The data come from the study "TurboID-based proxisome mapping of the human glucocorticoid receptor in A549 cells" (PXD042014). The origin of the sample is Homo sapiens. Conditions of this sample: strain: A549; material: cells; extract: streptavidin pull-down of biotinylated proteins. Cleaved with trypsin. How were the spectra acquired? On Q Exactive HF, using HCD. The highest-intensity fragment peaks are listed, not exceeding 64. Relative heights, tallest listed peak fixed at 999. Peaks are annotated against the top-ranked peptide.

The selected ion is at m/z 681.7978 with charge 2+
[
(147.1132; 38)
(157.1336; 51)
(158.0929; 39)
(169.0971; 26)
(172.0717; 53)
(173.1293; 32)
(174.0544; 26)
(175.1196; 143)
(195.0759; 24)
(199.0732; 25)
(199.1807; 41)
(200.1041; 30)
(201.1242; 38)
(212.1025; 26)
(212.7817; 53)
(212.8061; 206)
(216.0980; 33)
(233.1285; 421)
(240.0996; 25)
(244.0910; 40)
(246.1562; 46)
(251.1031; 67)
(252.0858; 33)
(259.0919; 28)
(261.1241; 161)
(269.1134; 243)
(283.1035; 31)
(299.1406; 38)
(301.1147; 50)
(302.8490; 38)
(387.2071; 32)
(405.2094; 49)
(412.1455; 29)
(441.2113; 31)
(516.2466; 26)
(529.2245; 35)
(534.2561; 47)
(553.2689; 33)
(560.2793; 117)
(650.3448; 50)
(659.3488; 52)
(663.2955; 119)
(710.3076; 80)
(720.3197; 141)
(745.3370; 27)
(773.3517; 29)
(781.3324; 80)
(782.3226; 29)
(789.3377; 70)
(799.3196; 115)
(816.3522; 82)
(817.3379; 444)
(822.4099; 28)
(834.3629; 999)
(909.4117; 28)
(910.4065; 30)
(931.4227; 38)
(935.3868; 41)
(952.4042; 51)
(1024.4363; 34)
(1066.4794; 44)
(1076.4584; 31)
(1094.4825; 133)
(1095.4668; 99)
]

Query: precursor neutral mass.
By the relation M = (m/z − 1.00728) × 2, M is 1361.581 Da.

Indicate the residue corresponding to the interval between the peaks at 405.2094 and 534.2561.
Observed difference: 129.0467. Matching residue: glutamate (E). Residue mass: 129.0426.

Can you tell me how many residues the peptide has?
Peptide length = 11 residues.

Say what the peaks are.
int GN 172.0717; int NP 212.1025; int PY-CO 233.1285; y(2)-H2O 251.1031; int EE 259.0919; int PY 261.1241; y(2) 269.1134; int EGN-H2O 283.1035; int EGN 301.1147; b(3)-H2O 387.2071; b(3) 405.2094; b(4)-H2O 516.2466; y(4) 529.2245; b(4) 534.2561; b(5) 663.2955; b(6) 720.3197; b(7)-H2O 816.3522; b(7)-NH3 817.3379; b(7) 834.3629; b(8) 931.4227; a(9) 1066.4794; b(9)-H2O 1076.4584; b(9) 1094.4825

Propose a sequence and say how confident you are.
KFEEEGNPYYS (secure)

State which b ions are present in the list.
b3, b4, b5, b6, b7, b8 and b9.

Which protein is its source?
Methylcrotonoyl-CoA carboxylase beta chain, mitochondrial (MCCC2, Q9HCC0), residues 512 to 522.